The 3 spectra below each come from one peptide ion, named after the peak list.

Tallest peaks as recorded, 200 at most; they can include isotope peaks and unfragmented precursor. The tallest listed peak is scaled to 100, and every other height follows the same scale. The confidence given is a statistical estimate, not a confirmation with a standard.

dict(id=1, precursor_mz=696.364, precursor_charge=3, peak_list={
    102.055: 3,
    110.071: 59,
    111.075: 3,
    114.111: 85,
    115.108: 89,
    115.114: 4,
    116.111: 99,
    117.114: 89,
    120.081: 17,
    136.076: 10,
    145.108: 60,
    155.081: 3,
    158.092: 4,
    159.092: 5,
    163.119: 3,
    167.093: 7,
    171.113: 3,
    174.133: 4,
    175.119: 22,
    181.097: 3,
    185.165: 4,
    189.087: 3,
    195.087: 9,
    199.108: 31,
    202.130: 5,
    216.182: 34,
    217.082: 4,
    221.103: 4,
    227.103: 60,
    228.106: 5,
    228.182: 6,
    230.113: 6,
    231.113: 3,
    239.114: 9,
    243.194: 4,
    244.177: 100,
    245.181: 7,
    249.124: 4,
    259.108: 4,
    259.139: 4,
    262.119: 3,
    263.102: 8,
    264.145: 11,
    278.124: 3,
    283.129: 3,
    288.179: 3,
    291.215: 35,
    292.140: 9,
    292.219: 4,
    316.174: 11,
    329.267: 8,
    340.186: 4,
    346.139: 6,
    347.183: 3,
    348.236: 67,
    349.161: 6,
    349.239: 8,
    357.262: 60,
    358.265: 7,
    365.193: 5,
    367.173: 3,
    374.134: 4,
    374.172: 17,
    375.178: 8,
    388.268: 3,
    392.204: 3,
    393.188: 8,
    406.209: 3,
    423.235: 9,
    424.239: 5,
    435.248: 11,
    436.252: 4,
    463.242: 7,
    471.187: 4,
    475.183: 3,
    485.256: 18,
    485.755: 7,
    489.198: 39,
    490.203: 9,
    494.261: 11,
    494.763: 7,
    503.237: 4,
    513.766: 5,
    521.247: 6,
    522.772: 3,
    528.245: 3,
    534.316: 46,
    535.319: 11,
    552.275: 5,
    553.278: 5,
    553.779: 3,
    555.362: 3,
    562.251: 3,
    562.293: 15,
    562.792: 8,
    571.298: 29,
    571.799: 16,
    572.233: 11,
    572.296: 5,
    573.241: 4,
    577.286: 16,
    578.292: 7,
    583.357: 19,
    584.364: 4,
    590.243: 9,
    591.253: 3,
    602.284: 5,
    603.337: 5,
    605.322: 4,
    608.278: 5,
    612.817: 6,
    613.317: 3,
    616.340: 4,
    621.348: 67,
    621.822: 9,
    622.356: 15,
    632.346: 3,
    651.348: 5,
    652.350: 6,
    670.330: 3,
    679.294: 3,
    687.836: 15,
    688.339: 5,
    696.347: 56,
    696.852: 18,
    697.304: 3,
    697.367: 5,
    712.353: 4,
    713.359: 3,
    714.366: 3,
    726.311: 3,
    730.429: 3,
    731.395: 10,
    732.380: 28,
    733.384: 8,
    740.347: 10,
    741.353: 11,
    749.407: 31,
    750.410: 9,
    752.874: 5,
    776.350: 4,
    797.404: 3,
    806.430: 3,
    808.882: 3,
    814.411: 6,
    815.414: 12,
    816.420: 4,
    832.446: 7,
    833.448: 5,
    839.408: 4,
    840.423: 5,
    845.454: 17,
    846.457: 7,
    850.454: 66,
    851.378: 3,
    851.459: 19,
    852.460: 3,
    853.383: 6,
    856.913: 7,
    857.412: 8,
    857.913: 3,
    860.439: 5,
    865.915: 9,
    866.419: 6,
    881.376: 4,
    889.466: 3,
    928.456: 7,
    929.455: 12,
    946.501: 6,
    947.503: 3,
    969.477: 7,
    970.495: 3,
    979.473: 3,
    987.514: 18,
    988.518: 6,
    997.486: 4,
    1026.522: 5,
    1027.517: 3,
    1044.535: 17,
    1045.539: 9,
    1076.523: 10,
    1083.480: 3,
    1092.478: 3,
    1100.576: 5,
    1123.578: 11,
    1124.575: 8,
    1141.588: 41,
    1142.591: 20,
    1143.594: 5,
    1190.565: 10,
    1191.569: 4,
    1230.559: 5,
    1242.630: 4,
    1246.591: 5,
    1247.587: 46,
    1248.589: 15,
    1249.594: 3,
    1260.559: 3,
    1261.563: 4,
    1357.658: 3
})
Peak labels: 291.22 = y1+ +K(itraq4), 348.24 = y2+ +G, 534.32 = y3+ +W, 621.35 = y4+ +S, 749.41 = y5+ +Q, 850.45 = y6+ +T, 987.51 = y7+ +H, 494.26 = y7++, 1044.54 = y8+ +G, 522.77 = y8++, 1141.59 = y9+ +P, 571.30 = y9++, 1242.63 = y10+ +T, 621.82 = y10++, 1357.66 = y11+ +D, 752.87 = y12++ +F, 865.92 = y14++ +PE, 244.18 = b1+ +(itraq4)-V, 357.26 = b2+ +I, 583.36 = b4+ +PE, 730.43 = b5+ +F, 845.45 = b6+ +D, 946.50 = b7+ +T, 1100.58 = b9+ +PG, 603.34 = y4-H2O+, 731.40 = y5-H2O+, 732.38 = y5-NH3+, 832.45 = y6-H2O+, 970.50 = y7-NH3+, 485.26 = y7-H2O++, 1026.52 = y8-H2O+, 513.77 = y8-H2O++, 1123.58 = y9-H2O+, 562.29 = y9-H2O++, 612.82 = y10-H2O++, 670.33 = y11-H2O++, 808.88 = y13-NH3++, 856.91 = y14-H2O++, 216.18 = a1+, 329.27 = a2+, 555.36 = a4+, 155.08 = internal PG, 167.09 = internal GH-CO, 171.11 = internal TP-CO, 181.10 = internal TP-H2O, 189.09 = internal DT-CO, 195.09 = internal GH, 199.11 = internal TP, 217.08 = internal DT, 221.10 = internal HT-H2O, 227.10 = internal PE, 230.11 = internal TQ, 239.11 = internal HT, 263.10 = internal FD, 292.14 = internal PGH, 340.19 = internal IPE, 349.16 = internal HTQ-H2O, 367.17 = internal HTQ, 374.17 = internal PEF, 393.19 = internal TPGH, 489.20 = internal PEFD, 521.25 = internal PGHTQ, 590.24 = internal PEFDT, 608.28 = internal PGHTQS, 102.06 = imm. E, 110.07 = imm. H, 120.08 = imm. F, 159.09 = imm. W, 145.11 = intact tag, 114.11 = tag reporter, 115.11 = tag reporter, 115.11 = tag reporter, 116.11 = tag reporter, 117.11 = tag reporter, 111.08 = imm. H isotope, 228.11 = internal PE isotope, 245.18 = b1+ isotope, 292.22 = y1+ isotope, 349.24 = y2+ isotope, 358.27 = b2+ isotope, 375.18 = internal PEF isotope, 485.76 = y7-H2O++ isotope, 490.20 = internal PEFD isotope, 494.76 = y7++ isotope, 535.32 = y3+ isotope, 562.79 = y9-H2O++ isotope, 571.80 = y9++ isotope, 572.30 = y9++ 2nd isotope, 584.36 = b4+ isotope, 613.32 = y10-H2O++ isotope, 622.36 = y4+ isotope, 733.38 = y5-NH3+ isotope, 750.41 = y5+ isotope, 833.45 = y6-H2O+ isotope, 846.46 = b6+ isotope, 851.46 = y6+ isotope, 852.46 = y6+ 2nd isotope, 857.41 = y14-H2O++ isotope, 857.91 = y14-H2O++ 2nd isotope, 866.42 = y14++ isotope, 947.50 = b7+ isotope, 988.52 = y7+ isotope, 1027.52 = y8-H2O+ isotope, 1045.54 = y8+ isotope, 1124.58 = y9-H2O+ isotope, 1142.59 = y9+ isotope, 1143.59 = y9+ 2nd isotope
First choice: (itraq4)-VIPEFDTPGHTQSWGK(itraq4)
Confidence: very strong
Other contenders: n/a
Chemical formula: C90[13C]6H143N23[15N]2O27

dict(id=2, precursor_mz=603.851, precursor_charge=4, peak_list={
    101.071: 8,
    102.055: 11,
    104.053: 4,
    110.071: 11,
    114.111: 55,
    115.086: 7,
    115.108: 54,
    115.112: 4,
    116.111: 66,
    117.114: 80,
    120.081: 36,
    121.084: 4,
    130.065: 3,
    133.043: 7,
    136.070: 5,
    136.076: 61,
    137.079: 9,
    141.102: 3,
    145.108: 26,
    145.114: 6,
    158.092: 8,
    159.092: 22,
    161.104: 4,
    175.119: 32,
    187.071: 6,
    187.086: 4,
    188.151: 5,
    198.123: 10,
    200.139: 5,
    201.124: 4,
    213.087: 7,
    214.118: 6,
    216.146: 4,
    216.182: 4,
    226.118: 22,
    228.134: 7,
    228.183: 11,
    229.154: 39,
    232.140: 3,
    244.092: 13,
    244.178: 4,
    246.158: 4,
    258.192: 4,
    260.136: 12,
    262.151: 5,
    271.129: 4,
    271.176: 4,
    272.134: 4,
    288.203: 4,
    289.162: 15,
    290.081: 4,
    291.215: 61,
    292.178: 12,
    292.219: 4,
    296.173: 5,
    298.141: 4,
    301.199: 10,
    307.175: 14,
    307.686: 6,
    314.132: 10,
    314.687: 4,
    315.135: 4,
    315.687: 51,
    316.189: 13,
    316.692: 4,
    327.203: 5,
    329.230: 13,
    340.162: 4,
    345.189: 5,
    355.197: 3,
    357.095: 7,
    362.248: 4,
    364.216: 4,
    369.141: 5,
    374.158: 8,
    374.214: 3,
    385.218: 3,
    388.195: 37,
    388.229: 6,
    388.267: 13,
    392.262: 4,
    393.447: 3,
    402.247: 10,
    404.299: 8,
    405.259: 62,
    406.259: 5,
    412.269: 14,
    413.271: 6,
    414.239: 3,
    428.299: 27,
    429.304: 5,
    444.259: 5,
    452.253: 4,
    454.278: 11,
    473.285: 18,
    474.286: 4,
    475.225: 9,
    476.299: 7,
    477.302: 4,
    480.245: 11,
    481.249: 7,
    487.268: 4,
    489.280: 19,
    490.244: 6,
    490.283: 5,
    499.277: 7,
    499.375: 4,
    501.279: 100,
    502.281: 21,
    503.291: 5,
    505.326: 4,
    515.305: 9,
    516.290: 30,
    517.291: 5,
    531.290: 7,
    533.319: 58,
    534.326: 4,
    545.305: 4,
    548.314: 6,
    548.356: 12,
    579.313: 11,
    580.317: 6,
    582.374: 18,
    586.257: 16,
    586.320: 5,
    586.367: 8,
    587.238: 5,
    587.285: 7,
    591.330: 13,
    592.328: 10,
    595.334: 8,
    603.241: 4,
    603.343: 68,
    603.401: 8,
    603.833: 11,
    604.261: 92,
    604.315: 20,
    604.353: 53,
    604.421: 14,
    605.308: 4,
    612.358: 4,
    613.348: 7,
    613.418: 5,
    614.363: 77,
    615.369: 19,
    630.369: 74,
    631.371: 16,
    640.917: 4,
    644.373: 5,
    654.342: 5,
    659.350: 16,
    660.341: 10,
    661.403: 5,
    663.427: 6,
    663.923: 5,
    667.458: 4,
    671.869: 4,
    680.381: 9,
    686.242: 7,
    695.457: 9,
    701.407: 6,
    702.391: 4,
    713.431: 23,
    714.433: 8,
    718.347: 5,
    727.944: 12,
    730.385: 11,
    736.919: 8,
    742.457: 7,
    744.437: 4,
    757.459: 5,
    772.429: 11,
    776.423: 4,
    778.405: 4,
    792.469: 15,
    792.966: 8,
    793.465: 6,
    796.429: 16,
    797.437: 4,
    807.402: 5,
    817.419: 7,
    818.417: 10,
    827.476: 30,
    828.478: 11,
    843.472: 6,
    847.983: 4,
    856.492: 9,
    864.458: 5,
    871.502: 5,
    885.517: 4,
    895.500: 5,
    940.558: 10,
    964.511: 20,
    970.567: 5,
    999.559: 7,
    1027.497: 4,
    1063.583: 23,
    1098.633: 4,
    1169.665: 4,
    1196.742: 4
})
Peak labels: 291.22 = y1+ +K(itraq4), 405.26 = y2+ +N, 533.32 = y3+ +Q, 630.37 = y4+ +P, 315.69 = y4++, 701.41 = y5+ +A, 680.38 = y9++, 736.92 = y10++ +L, 260.14 = b1+ +(itraq4)-D, 388.20 = b2+ +Q, 501.28 = b3+ +L, 614.36 = b4+ +I, 713.43 = b5+ +V, 827.48 = b6+ +N, 940.56 = b7+ +L, 663.43 = b9++ +LK(itraq4), 727.94 = b10++ +E, 792.47 = b11++ +E, 856.49 = b12++ +Q, 388.23 = y2-NH3+, 515.31 = y3-H2O+, 516.29 = y3-NH3+, 612.36 = y4-H2O+, 613.35 = y4-NH3+, 307.18 = y4-NH3++, 671.87 = y9-NH3++, 847.98 = b12-NH3++, 232.14 = a1+, 473.29 = a3+, 586.37 = a4+, 198.12 = internal PQ-CO, 200.14 = internal NL-CO, 214.12 = internal VN, 226.12 = internal PQ, 228.13 = internal NL, 327.20 = internal IVN, 340.16 = internal PQN, 402.25 = internal K(itraq4)E, 499.38 = internal LLK(itraq4), 531.29 = internal K(itraq4)EE, 613.42 = internal NLLK(itraq4), 644.37 = internal LK(itraq4)EE, 659.35 = internal K(itraq4)EEQ, 101.07 = imm. Q, 102.06 = imm. E, 145.11 = intact tag, 114.11 = tag reporter, 115.11 = tag reporter, 115.11 = tag reporter, 116.11 = tag reporter, 117.11 = tag reporter, 292.22 = y1+ isotope, 316.19 = y4++ isotope, 316.69 = y4++ 2nd isotope, 406.26 = y2+ isotope, 474.29 = a3+ isotope, 502.28 = b3+ isotope, 517.29 = y3-NH3+ isotope, 534.33 = y3+ isotope, 615.37 = b4+ isotope, 631.37 = y4+ isotope, 663.92 = b9++ isotope, 714.43 = b5+ isotope, 792.97 = b11++ isotope, 793.47 = b11++ 2nd isotope, 828.48 = b6+ isotope
First choice: (itraq4)-DQLIVNLLK(itraq4)EEQAPQNK(itraq4)
Confidence: very strong
Other contenders: n/a
Chemical formula: C98[13C]9H182N27[15N]3O32

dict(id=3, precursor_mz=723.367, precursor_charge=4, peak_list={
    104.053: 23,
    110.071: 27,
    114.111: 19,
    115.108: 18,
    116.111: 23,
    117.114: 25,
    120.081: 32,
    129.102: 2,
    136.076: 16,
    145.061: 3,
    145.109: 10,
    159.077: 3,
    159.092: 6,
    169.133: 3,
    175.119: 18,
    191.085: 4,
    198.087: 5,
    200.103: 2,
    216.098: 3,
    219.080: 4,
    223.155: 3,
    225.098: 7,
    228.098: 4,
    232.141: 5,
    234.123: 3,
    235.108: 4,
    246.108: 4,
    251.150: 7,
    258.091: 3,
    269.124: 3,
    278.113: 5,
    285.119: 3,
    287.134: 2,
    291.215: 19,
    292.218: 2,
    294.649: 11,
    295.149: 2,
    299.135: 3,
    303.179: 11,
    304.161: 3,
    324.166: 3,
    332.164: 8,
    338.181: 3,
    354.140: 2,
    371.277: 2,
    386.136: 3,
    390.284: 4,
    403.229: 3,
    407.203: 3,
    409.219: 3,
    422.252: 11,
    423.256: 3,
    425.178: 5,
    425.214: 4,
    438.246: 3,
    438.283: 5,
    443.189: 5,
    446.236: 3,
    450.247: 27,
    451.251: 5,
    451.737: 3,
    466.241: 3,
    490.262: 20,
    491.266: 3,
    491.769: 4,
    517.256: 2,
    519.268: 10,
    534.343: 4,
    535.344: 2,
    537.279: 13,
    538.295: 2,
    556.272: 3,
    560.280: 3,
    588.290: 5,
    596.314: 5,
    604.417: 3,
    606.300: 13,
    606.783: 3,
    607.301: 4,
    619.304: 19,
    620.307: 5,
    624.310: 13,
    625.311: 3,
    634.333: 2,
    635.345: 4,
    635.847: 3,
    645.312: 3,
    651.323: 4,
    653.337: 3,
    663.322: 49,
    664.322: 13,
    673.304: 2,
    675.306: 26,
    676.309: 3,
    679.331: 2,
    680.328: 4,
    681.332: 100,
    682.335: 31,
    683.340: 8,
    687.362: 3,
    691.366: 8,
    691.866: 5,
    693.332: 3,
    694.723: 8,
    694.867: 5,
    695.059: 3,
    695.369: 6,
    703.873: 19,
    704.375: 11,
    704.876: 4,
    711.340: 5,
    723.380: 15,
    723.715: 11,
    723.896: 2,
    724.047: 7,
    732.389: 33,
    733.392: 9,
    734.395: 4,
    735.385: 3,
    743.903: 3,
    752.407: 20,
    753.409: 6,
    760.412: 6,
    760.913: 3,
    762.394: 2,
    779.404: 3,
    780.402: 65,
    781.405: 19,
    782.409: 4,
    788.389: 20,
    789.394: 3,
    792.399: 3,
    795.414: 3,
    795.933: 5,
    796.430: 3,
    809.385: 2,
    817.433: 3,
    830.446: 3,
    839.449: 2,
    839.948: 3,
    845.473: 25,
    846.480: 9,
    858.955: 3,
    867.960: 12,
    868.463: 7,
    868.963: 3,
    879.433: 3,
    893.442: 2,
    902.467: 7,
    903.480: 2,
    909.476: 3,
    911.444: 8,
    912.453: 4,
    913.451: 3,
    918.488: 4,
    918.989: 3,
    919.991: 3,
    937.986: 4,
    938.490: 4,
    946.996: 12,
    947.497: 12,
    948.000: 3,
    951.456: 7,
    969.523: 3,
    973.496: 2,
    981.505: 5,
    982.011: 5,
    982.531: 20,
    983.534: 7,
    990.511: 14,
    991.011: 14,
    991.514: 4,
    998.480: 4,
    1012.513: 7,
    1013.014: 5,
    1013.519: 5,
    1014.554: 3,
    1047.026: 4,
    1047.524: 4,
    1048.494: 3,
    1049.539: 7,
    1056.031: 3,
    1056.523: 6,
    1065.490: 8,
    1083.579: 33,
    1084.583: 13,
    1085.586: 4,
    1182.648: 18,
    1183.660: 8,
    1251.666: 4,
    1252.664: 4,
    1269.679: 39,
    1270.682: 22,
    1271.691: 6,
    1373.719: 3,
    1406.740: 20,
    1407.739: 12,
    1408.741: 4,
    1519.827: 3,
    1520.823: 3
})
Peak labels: 175.12 = y1+ +R, 304.16 = y2+ +E, 403.23 = y3+ +V, 490.26 = y4+ +S, 619.30 = y5+ +E, 732.39 = y6+ +L, 845.47 = y7+ +L, 982.53 = y8+ +H, 491.77 = y8++, 1083.58 = y9+ +T, 1182.65 = y10+ +V, 1269.68 = y11+ +S, 635.35 = y11++, 1406.74 = y12+ +H, 703.87 = y12++, 1519.83 = y13+ +L, 760.41 = y13++, 795.93 = y14++ +A, 839.45 = y15++ +S, 867.96 = y16++ +G, 918.49 = y17++ +T, 947.00 = y18++ +G, 990.51 = y19++ +S, 1056.03 = y20++ +M, 232.14 = b1+ +(itraq4)-S, 303.18 = b2+ +A, 450.25 = b3+ +F, 537.28 = b4+ +S, 624.31 = b5+ +S, 681.33 = b6+ +G, 780.40 = b7+ +V, 911.44 = b8+ +M, 998.48 = b9+ +S, 287.13 = y2-NH3+, 1251.67 = y11-H2O+, 694.87 = y12-H2O++, 830.45 = y15-H2O++, 858.96 = y16-H2O++, 909.48 = y17-H2O++, 937.99 = y18-H2O++, 981.51 = y19-H2O++, 1047.03 = y20-H2O++, 519.27 = b4-H2O+, 606.30 = b5-H2O+, 663.32 = b6-H2O+, 762.39 = b7-H2O+, 422.25 = a3+, 596.31 = a5+, 653.34 = a6+, 752.41 = a7+, 145.06 = internal SG, 159.08 = internal GT, 191.09 = internal MS-CO, 198.09 = internal GTG-H2O, 216.10 = internal GTG, 219.08 = internal MS, 223.16 = internal LH-CO, 225.10 = internal HS, 228.10 = internal SGT-H2O, 235.11 = internal FS, 246.11 = internal SGT, 251.15 = internal LH, 324.17 = internal HSV, 338.18 = internal LHS, 409.22 = internal SALH, 425.21 = internal HSVT, 104.05 = imm. M, 110.07 = imm. H, 120.08 = imm. F, 145.11 = intact tag, 114.11 = tag reporter, 115.11 = tag reporter, 116.11 = tag reporter, 117.11 = tag reporter, 423.26 = a3+ isotope, 451.25 = b3+ isotope, 491.27 = y4+ isotope, 607.30 = b5-H2O+ isotope, 620.31 = y5+ isotope, 625.31 = b5+ isotope, 635.85 = y11++ isotope, 664.32 = b6-H2O+ isotope, 682.34 = b6+ isotope, 683.34 = b6+ 2nd isotope, 695.37 = y12-H2O++ isotope, 704.38 = y12++ isotope, 704.88 = y12++ 2nd isotope, 733.39 = y6+ isotope, 734.40 = y6+ 2nd isotope, 753.41 = a7+ isotope, 760.91 = y13++ isotope, 781.41 = b7+ isotope, 782.41 = b7+ 2nd isotope, 796.43 = y14++ isotope, 839.95 = y15++ isotope, 846.48 = y7+ isotope, 868.46 = y16++ isotope, 868.96 = y16++ 2nd isotope, 912.45 = b8+ isotope, 913.45 = b8+ 2nd isotope, 918.99 = y17++ isotope, 938.49 = y18-H2O++ isotope, 947.50 = y18++ isotope, 948.00 = y18++ 2nd isotope, 982.01 = y19-H2O++ isotope, 983.53 = y8+ isotope, 991.01 = y19++ isotope, 991.51 = y19++ 2nd isotope, 1047.52 = y20-H2O++ isotope, 1084.58 = y9+ isotope, 1085.59 = y9+ 2nd isotope, 1183.66 = y10+ isotope, 1252.66 = y11-H2O+ isotope, 1270.68 = y11+ isotope, 1271.69 = y11+ 2nd isotope, 1407.74 = y12+ isotope, 1408.74 = y12+ 2nd isotope, 1520.82 = y13+ isotope
First choice: (itraq4)-SAFSSGVMSGTGSALHSVTHLLESVER
Confidence: very strong
Other contenders: n/a
Chemical formula: C120[13C]3H200N35[15N]O42S

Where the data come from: The origin of the sample is Mus musculus. Sample conditions: material: sperm; itraq mix: Cmtm4 knockout and wild type. The enzyme used for digestion was trypsin. Measured on Q Exactive.